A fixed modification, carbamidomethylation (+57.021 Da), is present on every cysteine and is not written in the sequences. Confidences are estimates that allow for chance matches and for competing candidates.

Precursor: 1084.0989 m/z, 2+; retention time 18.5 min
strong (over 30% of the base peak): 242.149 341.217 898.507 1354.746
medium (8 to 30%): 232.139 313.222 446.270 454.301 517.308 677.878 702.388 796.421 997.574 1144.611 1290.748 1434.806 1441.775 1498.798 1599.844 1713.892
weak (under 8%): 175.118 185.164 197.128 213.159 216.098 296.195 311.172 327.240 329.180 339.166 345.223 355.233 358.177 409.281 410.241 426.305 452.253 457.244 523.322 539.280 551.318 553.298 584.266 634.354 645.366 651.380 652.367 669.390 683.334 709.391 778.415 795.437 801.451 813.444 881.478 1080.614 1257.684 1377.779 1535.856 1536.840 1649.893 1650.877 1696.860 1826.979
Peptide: GALVLNTGSPLM[Oxidation]VPVGQATLGR
Reliability: 0.99
Modifications: oxidation on M12 | Share of listed intensity explained: 92% | Bonds covered: 19 of 21 | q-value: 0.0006 | Protein's organism: Dictyostelium discoideum | Order not shown by the fragments: G1-L3
Ions assigned: 175.118 [y1], 185.164 [internal LV-CO], 197.128 [internal VP], 213.159 [internal LV], 216.098 [internal NT], 232.139 [y2], 242.149 [b3], 296.195 [internal VPV], 311.172 [internal LNT-H2O], 313.222 [a4], 329.180 [internal LNT], 341.217 [b4], 345.223 [y3], 358.177 [internal PLM[Oxidation]], 426.305 [a5], 446.270 [y4], 454.301 [b5], 457.244 [internal PLM[Oxidation]V], 517.308 [y5], 551.318 [b6-NH3], 645.366 [y6], 651.380 [b7-H2O], 652.367 [b7-NH3], 669.390 [b7], 677.878 [y13++], 702.388 [y7], 709.391 [b8-NH3], 795.437 [b9-H2O], 796.421 [b9-NH3], 801.451 [y8], 813.444 [b9], 881.478 [y9-NH3], 898.507 [y9], 997.574 [y10], 1080.614 [y11-CH4SO], 1144.611 [y11], 1257.684 [y12], 1290.748 [y13-CH4SO], 1354.746 [y13], 1377.779 [y14-CH4SO], 1434.806 [y15-CH4SO], 1441.775 [y14], 1498.798 [y15], 1535.856 [y16-CH4SO], 1599.844 [y16], 1649.893 [y17-CH4SO], 1650.877 [b17], 1696.860 [y17-NH3], 1713.892 [y17], 1826.979 [y18]

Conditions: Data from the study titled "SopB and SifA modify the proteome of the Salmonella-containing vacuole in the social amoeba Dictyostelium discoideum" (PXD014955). Organisms in this study: Dictyostelium discoideum and Salmonella enterica subsp. enterica serovar Typhimurium str. 14028S. Protease: trypsin. Instrument: Q Exactive (fragmentation by HCD).